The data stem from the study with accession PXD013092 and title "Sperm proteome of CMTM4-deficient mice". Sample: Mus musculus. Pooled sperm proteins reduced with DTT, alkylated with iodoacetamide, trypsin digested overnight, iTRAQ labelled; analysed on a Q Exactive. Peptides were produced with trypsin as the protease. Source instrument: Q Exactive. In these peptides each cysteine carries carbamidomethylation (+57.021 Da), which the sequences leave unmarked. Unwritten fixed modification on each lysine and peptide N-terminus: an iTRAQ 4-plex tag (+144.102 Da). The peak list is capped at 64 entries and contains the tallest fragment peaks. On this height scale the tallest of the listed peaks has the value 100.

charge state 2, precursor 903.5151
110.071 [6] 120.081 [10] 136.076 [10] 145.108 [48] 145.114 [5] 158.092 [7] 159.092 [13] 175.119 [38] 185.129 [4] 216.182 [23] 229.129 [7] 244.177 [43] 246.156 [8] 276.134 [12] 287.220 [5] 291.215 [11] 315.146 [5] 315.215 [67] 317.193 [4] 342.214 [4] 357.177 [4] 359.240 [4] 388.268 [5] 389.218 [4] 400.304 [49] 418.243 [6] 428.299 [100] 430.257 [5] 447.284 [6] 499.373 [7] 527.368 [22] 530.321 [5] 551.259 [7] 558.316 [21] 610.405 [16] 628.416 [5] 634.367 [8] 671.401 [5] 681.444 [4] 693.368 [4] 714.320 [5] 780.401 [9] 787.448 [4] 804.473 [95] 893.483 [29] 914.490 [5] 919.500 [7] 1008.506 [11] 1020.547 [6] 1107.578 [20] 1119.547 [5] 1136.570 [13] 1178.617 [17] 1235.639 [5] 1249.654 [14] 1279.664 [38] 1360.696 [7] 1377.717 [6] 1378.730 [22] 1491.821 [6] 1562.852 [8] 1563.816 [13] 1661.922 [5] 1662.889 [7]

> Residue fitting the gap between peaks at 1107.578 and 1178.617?
Delta = 71.039; match: alanine (A) (residue mass 71.037).

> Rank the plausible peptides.
VALVTASTDGIGFAIAR
Confidence in the match: 99%

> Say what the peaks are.
  120.081 Imm-F
  145.108 cleaved tag
  158.092 y(1)-NH3
  175.119 y(1)
  185.129 int(AL)
  216.182 a(1)
  229.129 y(2)-NH3
  244.177 b(1)
  246.156 y(2)
  276.134 int(GFA)
  287.220 a(2)
  315.215 b(2)
  342.214 y(3)-NH3
  359.240 y(3)
  389.218 int(IGFA)
  400.304 a(3)
  428.299 b(3)
  499.373 a(4)
  527.368 b(4)
  610.405 b(5)-H2O
  628.416 b(5)
  634.367 y(6)
  681.444 b(6)-H2O
  787.448 y(8)-NH3
  804.473 y(8)
  919.500 y(9)
  1020.547 y(10)
  1107.578 y(11)
  1178.617 y(12)
  1279.664 y(13)
  1378.730 y(14)
  1491.821 y(15)
  1562.852 y(16)

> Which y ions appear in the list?
y1, y2, y3, y6, y8, y9, y10, y11, y12, y13, y14, y15 and y16.

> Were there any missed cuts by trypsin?
Count: 0.